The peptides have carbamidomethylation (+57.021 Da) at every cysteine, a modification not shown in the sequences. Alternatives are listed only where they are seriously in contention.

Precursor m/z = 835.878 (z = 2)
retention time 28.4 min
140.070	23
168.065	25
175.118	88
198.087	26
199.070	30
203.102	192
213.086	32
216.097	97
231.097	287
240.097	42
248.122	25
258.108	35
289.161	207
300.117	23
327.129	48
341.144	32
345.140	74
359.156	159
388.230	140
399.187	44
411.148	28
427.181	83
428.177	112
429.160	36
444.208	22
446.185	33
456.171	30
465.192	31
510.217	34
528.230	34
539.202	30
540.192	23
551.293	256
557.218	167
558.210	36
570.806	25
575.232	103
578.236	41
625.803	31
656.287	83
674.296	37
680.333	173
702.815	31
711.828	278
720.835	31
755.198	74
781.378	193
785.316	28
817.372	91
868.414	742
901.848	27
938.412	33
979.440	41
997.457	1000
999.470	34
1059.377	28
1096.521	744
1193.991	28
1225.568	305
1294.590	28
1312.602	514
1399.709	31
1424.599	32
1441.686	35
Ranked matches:
#1 TEQSEVESTEYVNR	99%
Elemental formula: C68H107N19O30
Monoisotopic mass: 1669.7431 Da
Intensity explained: 86%
Bonds covered: 12 of 13
Source protein: Caprin-1 (CAPRIN1, Q14444)
Residues: 284-297
Neutral mass: 1669.741 Da
Order not shown by the fragments: T1-E2
What each peak is:
- 175.118: y(1)
- 198.087: int. QS-H2O
- 203.102: a(2)
- 213.086: b(2)-H2O
- 216.097: int. QS
- 231.097: b(2)
- 240.097: int. EQ-H2O
- 258.108: int. EQ
- 289.161: y(2)
- 327.129: int. EQS-H2O
- 341.144: b(3)-H2O
- 345.140: int. EQS
- 359.156: b(3)
- 388.230: y(3)
- 428.177: b(4)-H2O
- 429.160: b(4)-NH3
- 444.208: int. QSEV
- 446.185: b(4)
- 551.293: y(4)
- 557.218: b(5)-H2O
- 558.210: b(5)-NH3
- 575.232: b(5)
- 656.287: b(6)-H2O
- 674.296: b(6)
- 680.333: y(5)
- 711.828: y(12)-H2O^2
- 720.835: y(12)^2
- 781.378: y(6)
- 868.414: y(7)
- 979.440: y(8)-H2O
- 997.457: y(8)
- 1096.521: y(9)
- 1225.568: y(10)
- 1294.590: y(11)-H2O
- 1312.602: y(11)

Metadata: The sample was sourced from Homo sapiens. Spectra were acquired by HCD fragmentation.